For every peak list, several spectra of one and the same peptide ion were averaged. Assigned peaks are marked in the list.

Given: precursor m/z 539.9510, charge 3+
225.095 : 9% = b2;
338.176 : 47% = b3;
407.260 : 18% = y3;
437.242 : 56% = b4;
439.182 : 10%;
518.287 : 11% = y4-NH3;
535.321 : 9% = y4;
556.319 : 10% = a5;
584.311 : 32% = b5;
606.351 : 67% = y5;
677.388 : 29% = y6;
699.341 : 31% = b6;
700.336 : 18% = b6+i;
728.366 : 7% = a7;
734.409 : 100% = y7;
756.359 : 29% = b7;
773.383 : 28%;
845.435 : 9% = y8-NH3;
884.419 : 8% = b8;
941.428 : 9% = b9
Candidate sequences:
1. SHLVFDGQGAAQFLK [0.99]
Modified residues: none; Elemental formula: C74H112N20O21; Calculated mass: 1616.8311 Da; Bond coverage: 11 of 14

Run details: This sample is of Zea mays origin. The spectra were recorded with CID fragmentation.